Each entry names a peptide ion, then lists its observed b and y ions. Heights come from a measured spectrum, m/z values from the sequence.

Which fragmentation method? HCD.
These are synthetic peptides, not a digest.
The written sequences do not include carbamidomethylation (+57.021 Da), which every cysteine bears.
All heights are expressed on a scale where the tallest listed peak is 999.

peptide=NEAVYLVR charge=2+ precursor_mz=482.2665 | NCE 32
175.119   150 (y1)
244.093   509 (b2)
274.187   100 (y2)
315.130   270 (b3)
387.271   210 (y3)
550.335   749 (y4)
649.403   579 (y5)
720.440   999 (y6)
849.483   50 (y7)

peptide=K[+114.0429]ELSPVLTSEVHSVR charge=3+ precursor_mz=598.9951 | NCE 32
175.119   140 (y1)
249.643   110 (y4 2+)
274.187   40 (y2)
299.177   70 (y5 2+)
335.182   100 (b5 2+)
361.219   190 (y3)
372.188   130 (b2)
407.214   80 (y7 2+)
441.258   30 (b7 2+)
457.738   240 (y8 2+)
485.272   130 (b3)
498.278   450 (y4)
514.280   180 (y9 2+)
563.814   50 (y10 2+)
572.304   350 (b4)
597.347   350 (y5)
599.819   60 (b10 2+)
612.341   380 (y11 2+)
655.857   190 (y12 2+)
669.357   80 (b5)
712.399   90 (y13 2+)
726.389   260 (y6)
768.425   569 (b6)
813.421   729 (y7)
881.509   150 (b7)
914.469   999 (y8)
1027.553   529 (y9)
1126.621   70 (y10)
1223.674   70 (y11)

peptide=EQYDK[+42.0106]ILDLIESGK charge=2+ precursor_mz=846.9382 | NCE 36
147.113   150 (y1)
204.134   290 (y2)
258.108   539 (b2)
291.166   999 (y3)
420.209   869 (y4)
533.293   500 (y5)
536.199   20 (b4)
646.377   500 (y6)
706.304   70 (b5)
761.404   599 (y7)
819.388   20 (b6)
874.488   989 (y8)
987.572   460 (y9)
1157.678   150 (y10)
1272.705   180 (y11)
1435.768   120 (y12)

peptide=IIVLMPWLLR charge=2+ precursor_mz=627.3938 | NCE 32
175.119   150 (y1)
227.175   829 (b2)
288.203   30 (y2)
326.244   490 (b3)
342.713   80 (y5 2+)
401.287   10 (y3)
408.233   40 (y6 2+)
439.328   110 (b4)
464.775   20 (y7 2+)
587.366   30 (y4)
684.419   999 (y5)
815.460   559 (y6)
928.544   649 (y7)
1027.612   989 (y8)
1140.696   50 (y9)

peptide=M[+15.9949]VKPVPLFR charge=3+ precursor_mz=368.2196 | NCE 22
175.119   50 (y1)
236.633   10 (b4 2+)
247.111   40 (b2)
266.666   949 (y4 2+)
286.167   40 (b5 2+)
322.187   310 (y2)
334.694   60 (b6 2+)
375.206   40 (b3)
428.774   20 (y7 2+)
435.271   430 (y3)
472.259   70 (b4)
532.324   999 (y4)
571.327   350 (b5)
728.445   10 (y6)

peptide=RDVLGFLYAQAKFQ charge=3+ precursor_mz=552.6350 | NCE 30
147.076   320 (y1)
294.145   166 (y2)
311.171   90 (y5 2+)
344.692   38 (b6 2+)
346.690   38 (y6 2+)
401.235   64 (b7 2+)
422.240   218 (y3)
428.222   26 (y7 2+)
482.766   26 (b8 2+)
484.288   38 (b4)
493.277   371 (y4)
541.309   333 (b5)
621.336   295 (y5)
688.378   999 (b6)
692.373   410 (y6)
801.462   999 (b7)
855.436   218 (y7)
964.525   230 (b8)
1035.562   51 (b9)
1234.658   26 (b11)

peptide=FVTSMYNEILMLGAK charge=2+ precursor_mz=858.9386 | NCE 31
147.113   190 (y1)
218.150   50 (y2)
247.144   809 (b2)
275.171   350 (y3)
348.192   230 (b3)
388.255   360 (y4)
435.224   100 (b4)
519.296   440 (y5)
632.380   539 (y6)
729.328   30 (b6)
745.464   370 (y7)
874.507   320 (y8)
988.550   699 (y9)
1151.613   999 (y10)
1282.653   320 (y11)
1369.685   340 (y12)
1470.733   569 (y13)

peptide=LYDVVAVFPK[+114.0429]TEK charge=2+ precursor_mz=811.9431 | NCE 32
147.113   20 (y1)
277.155   190 (b2)
377.203   50 (y3)
392.182   849 (b3)
491.250   230 (b4)
590.318   50 (b5)
619.341   60 (y4)
661.356   80 (b6)
716.394   999 (y5)
760.424   20 (b7)
863.462   669 (y6)
962.531   390 (y7)
1033.568   859 (y8)
1132.636   539 (y9)
1231.704   80 (y10)
1346.731   150 (y11)
1347.731   60 (b11)

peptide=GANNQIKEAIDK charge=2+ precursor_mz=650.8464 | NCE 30
129.066   210 (b2)
147.113   370 (y1)
243.109   799 (b3)
262.140   999 (y2)
375.224   360 (y3)
446.261   519 (y4)
529.796   250 (y9 2+)
575.304   819 (y5)
586.817   579 (y10 2+)
622.336   340 (y11 2+)
703.398   60 (y6)
726.389   140 (b7)
816.483   30 (y7)
855.432   80 (b8)
926.469   120 (b9)
1039.553   140 (b10)
1058.584   330 (y9)
1154.580   60 (b11)
1172.627   120 (y10)

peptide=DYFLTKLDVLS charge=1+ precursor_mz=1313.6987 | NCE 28
279.098   210 (b2)
426.166   779 (b3)
539.250   420 (b4)
640.298   609 (b5)
674.408   310 (y6)
768.393   140 (b6)
775.456   200 (y7)
881.477   779 (b7)
888.540   90 (y8)
996.504   999 (b8)
1035.609   40 (y9)
1095.572   869 (b9)
1198.672   60 (y10)
1208.656   599 (b10)

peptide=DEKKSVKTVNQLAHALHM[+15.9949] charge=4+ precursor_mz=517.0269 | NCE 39
166.053   999 (y1)
245.077   160 (b2)
303.112   569 (y2)
312.650   330 (y5 2+)
348.168   60 (y6 2+)
373.172   60 (b3)
408.235   130 (b7 2+)
416.196   180 (y3)
419.898   40 (b11 3+)
457.593   40 (b12 3+)
458.759   70 (b8 2+)
487.233   320 (y4)
501.267   190 (b4)
525.761   210 (y9 2+)
526.958   140 (b14 3+)
550.637   110 (b15 3+)
564.979   50 (y15 3+)
565.314   290 (b10 2+)
575.295   150 (y10 2+)
588.299   130 (b5)
624.292   460 (y5)
625.819   130 (y11 2+)
629.344   310 (b11 2+)
685.886   70 (b12 2+)
687.367   200 (b6)
689.867   50 (y12 2+)
695.329   330 (y6)
721.404   160 (b13 2+)
808.413   110 (y7)
815.462   70 (b7)
825.452   60 (b15 2+)
881.994   70 (b16 2+)

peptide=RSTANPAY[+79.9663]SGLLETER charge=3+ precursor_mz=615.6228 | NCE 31
175.119   70 (y1)
265.638   30 (b5 2+)
304.162   30 (y2)
314.164   150 (b6 2+)
324.172   20 (y5 2+)
345.188   20 (b3)
349.683   80 (b7 2+)
380.714   10 (y6 2+)
405.209   140 (y3)
416.225   60 (b4)
471.197   120 (b8 2+)
514.714   10 (b9 2+)
530.268   999 (b5)
534.252   300 (y4)
543.224   20 (b10 2+)
647.336   420 (y5)
658.300   200 (y11 2+)
698.358   380 (b7)
760.420   110 (y6)
817.441   240 (y7)
904.473   380 (y8)
941.388   70 (b8)
1028.420   10 (b9)
1085.441   180 (b10)
1147.503   250 (y9)
1198.525   60 (b11)
1218.540   20 (y10)

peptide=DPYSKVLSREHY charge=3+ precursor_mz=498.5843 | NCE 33
182.081   792 (y1)
213.087   226 (b2)
319.140   113 (y2)
376.150   75 (b3)
402.704   75 (y6 2+)
452.238   132 (y7 2+)
463.182   19 (b4)
516.285   283 (y8 2+)
559.801   999 (y9 2+)
588.306   19 (b10 2+)
604.284   57 (y4)
641.333   981 (y10 2+)
656.836   132 (b11 2+)
689.859   151 (y11 2+)
691.316   245 (y5)
804.400   340 (y6)
903.468   245 (y7)
1118.595   19 (y9)

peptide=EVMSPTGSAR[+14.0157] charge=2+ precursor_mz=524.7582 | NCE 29
189.135   40 (y1)
229.118   300 (b2)
260.172   10 (y2)
301.666   450 (y6 2+)
345.182   90 (y7 2+)
360.159   50 (b3)
404.225   90 (y4)
447.191   20 (b4)
505.273   100 (y5)
602.326   999 (y6)
689.358   480 (y7)
820.398   509 (y8)